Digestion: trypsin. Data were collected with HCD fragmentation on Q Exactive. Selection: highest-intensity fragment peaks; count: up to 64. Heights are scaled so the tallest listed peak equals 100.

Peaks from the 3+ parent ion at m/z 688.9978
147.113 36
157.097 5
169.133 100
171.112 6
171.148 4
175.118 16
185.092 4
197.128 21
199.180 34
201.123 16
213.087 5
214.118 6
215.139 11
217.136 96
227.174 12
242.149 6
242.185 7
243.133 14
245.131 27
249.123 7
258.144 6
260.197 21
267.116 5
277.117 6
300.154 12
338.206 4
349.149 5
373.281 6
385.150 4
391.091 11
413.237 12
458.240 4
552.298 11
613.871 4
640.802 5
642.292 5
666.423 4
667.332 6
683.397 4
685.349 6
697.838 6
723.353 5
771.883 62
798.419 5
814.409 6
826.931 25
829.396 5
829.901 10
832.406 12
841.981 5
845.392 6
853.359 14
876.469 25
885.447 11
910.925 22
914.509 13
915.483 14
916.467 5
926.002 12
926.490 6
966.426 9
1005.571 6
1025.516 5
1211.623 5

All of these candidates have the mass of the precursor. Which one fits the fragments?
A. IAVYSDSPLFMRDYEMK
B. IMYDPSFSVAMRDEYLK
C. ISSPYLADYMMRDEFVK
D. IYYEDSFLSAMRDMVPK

IMYDPSFSVAMRDEYLK, labeled B. The matched b and y ions number 2 for A, 11 for B, 3 for C and 1 for D.

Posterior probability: 0.99
Interpreted peaks: y1 = 147.113; a2 = 217.136; y2-H2O = 242.185; b2 = 245.131; internal SVA = 258.144; y2 = 260.197; y4 = 552.298; y5 = 667.332; y12++ = 723.353; y13++ = 771.883; y14++ = 829.396; y14++ 13C = 829.901; y15++ = 910.925; y8 = 1025.516; y10 = 1211.623